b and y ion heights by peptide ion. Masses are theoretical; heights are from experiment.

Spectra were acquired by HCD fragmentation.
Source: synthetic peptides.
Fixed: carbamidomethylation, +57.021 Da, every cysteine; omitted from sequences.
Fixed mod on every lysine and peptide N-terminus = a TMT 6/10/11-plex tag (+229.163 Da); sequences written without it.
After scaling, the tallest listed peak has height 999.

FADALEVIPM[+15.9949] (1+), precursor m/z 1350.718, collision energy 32
975.53 | 999 b(7)
876.47 | 969 b(6)
1088.62 | 470 b(8)
563.30 | 260 b(3)
747.42 | 230 b(5)
634.34 | 180 b(4)
263.11 | 50 y(2)
377.24 | 40 b(1)
448.28 | 40 b(2)

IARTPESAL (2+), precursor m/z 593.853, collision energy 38
449.27 | 999 b(6)^2+
528.31 | 636 b(8)^2+
492.79 | 618 b(7)^2+
844.45 | 563 y(8)
132.10 | 490 y(1)
343.25 | 418 b(1)
203.14 | 345 y(2)
516.27 | 327 y(5)
336.22 | 218 b(4)^2+
414.29 | 200 b(2)
290.17 | 109 y(3)
897.54 | 109 b(6)
570.39 | 91 b(3)

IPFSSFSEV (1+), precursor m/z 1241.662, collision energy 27
899.41 | 999 y(8)
343.25 | 819 b(1)
1124.58 | 260 b(8)
908.51 | 210 b(6)
674.41 | 170 b(4)
587.38 | 150 b(3)
761.44 | 150 b(5)
995.54 | 140 b(7)
440.31 | 40 b(2)
568.26 | 20 y(5)
655.29 | 20 y(6)
334.16 | 10 y(3)

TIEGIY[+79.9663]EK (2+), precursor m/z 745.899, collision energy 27
573.34 | 999 b(3)
918.45 | 749 y(5)
444.30 | 460 b(2)
376.28 | 440 y(1)
331.22 | 350 b(1)
743.45 | 180 b(5)
1047.50 | 180 y(6)
748.35 | 170 y(3)
1160.58 | 160 y(7)
1115.52 | 130 b(7)
505.32 | 110 y(2)
630.37 | 70 b(4)

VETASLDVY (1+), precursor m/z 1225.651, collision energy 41
458.28 | 999 b(2)
559.33 | 689 b(3)
329.24 | 609 b(1)
630.37 | 440 b(4)
717.40 | 280 b(5)
945.51 | 210 b(7)
830.48 | 40 b(6)
182.08 | 10 y(1)

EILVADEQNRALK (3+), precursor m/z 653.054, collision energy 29
544.32 | 999 y(7)^2+
870.51 | 220 b(6)
479.80 | 180 y(6)^2+
359.21 | 110 b(1)
376.28 | 100 y(1)
743.43 | 100 y(11)^2+
585.38 | 90 b(3)
684.45 | 90 b(4)
799.97 | 90 y(12)^2+
560.40 | 80 y(3)
472.30 | 70 b(2)
686.89 | 70 y(10)^2+
489.36 | 60 y(2)
637.36 | 60 y(9)^2+
699.38 | 50 b(10)^2+
755.49 | 30 b(5)
999.56 | 30 b(7)
601.84 | 20 y(8)^2+
791.44 | 20 b(12)^2+
415.77 | 10 y(5)^2+
734.90 | 10 b(11)^2+

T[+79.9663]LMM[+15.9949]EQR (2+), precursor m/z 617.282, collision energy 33
303.18 | 999 y(2)
175.12 | 350 y(1)
411.18 | 340 b(1)
655.31 | 190 b(3)
823.38 | 170 y(6)
931.39 | 120 b(5)
710.30 | 100 y(5)
432.22 | 90 y(3)
579.26 | 80 y(4)
524.27 | 60 b(2)
802.34 | 60 b(4)
412.19 | 40 y(6)^2+
1059.45 | 30 b(6)

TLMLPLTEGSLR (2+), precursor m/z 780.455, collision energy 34
688.43 | 999 b(4)
575.34 | 979 b(3)
331.22 | 769 b(1)
872.48 | 699 y(8)
444.30 | 679 b(2)
432.26 | 659 y(4)
175.12 | 539 y(1)
1116.61 | 220 y(10)
985.57 | 200 y(9)
1229.69 | 190 y(11)
898.56 | 120 b(6)
1128.65 | 80 b(8)
288.20 | 70 y(2)
662.35 | 60 y(6)
561.30 | 50 y(5)
999.61 | 50 b(7)
1272.71 | 50 b(10)
1385.79 | 40 b(11)
775.43 | 30 y(7)
785.48 | 30 b(5)
1185.68 | 30 b(9)
375.24 | 20 y(3)
436.75 | 10 y(8)^2+

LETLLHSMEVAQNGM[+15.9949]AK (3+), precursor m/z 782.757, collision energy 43
799.51 | 999 b(5)
686.43 | 969 b(4)
573.34 | 559 b(3)
512.31 | 529 b(7)^2+
376.28 | 380 y(1)
468.79 | 360 b(6)^2+
447.31 | 340 y(2)
472.30 | 240 b(2)
343.25 | 190 b(1)
642.35 | 170 b(9)^2+
651.37 | 70 y(4)
765.41 | 40 y(5)
936.57 | 40 b(6)
577.83 | 30 b(8)^2+
1023.60 | 30 b(7)
594.35 | 20 y(3)
691.88 | 20 b(10)^2+
964.51 | 20 y(7)

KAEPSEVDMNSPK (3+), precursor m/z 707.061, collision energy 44
473.33 | 999 y(2)
394.26 | 769 b(3)^2+
376.28 | 569 y(1)
550.82 | 450 b(6)^2+
657.87 | 450 b(8)^2+
486.30 | 290 b(5)^2+
442.78 | 220 b(4)^2+
587.43 | 210 b(1)
294.22 | 200 b(1)^2+
329.74 | 200 b(2)^2+
560.36 | 200 y(3)
787.51 | 170 b(3)
237.17 | 140 y(2)^2+
674.40 | 110 y(4)
658.47 | 80 b(2)
600.36 | 70 b(7)^2+
805.44 | 60 y(5)
920.47 | 50 y(6)
1100.64 | 50 b(6)
971.59 | 30 b(5)
1314.73 | 30 b(8)
723.39 | 20 b(9)^2+
1019.54 | 20 y(7)
280.68 | 10 y(3)^2+
780.41 | 10 b(10)^2+

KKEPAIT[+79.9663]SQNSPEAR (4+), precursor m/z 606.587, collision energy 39
414.61 | 999 b(5)^3+
472.25 | 699 y(4)
621.41 | 649 b(5)^2+
246.16 | 619 y(2)
673.33 | 569 y(6)
559.28 | 470 y(5)
175.12 | 460 y(1)
358.58 | 400 b(3)^3+
537.37 | 360 b(3)^2+
452.31 | 350 b(6)^3+
677.95 | 290 b(6)^2+
236.63 | 210 y(4)^2+
801.38 | 140 y(7)
888.42 | 140 y(8)
375.20 | 130 y(3)
390.93 | 80 b(4)^3+
472.85 | 60 b(2)^2+
585.89 | 60 b(4)^2+
280.15 | 50 y(5)^2+
315.57 | 40 b(2)^3+

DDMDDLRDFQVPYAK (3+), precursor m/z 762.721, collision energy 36
733.42 | 999 y(10)^2+
707.43 | 699 y(4)
821.32 | 669 b(5)
376.28 | 659 y(1)
447.31 | 250 y(2)
460.22 | 210 b(2)
740.83 | 200 b(10)^2+
610.38 | 170 y(3)
706.29 | 150 b(4)
345.20 | 130 b(1)
603.27 | 120 b(8)^2+
790.94 | 110 y(11)^2+
790.37 | 100 b(11)^2+
806.50 | 90 y(5)
913.97 | 90 y(13)^2+
354.22 | 60 y(4)^2+
971.48 | 60 y(14)^2+
934.40 | 50 b(6)
591.26 | 40 b(3)
545.76 | 30 b(7)^2+

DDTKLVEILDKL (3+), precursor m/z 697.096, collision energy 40
489.36 | 999 y(2)
630.37 | 859 b(7)^2+
516.31 | 559 b(5)^2+
460.22 | 529 b(2)
565.84 | 410 b(6)^2+
459.77 | 330 b(4)^2+
800.96 | 320 b(10)^2+
604.39 | 290 y(3)
345.20 | 280 b(1)
686.91 | 280 b(8)^2+
717.47 | 280 y(4)
959.60 | 220 y(6)
830.55 | 170 y(5)
815.53 | 130 y(10)^2+
1058.67 | 110 y(7)
743.45 | 100 b(9)^2+
561.27 | 80 b(3)
1259.72 | 80 b(7)
873.04 | 60 y(11)^2+
1171.75 | 60 y(8)
918.53 | 50 b(4)
1031.61 | 50 b(5)
1130.68 | 40 b(6)
1372.81 | 40 b(8)
586.38 | 30 y(8)^2+
765.01 | 30 y(9)^2+
1600.92 | 20 b(10)
1485.89 | 10 b(9)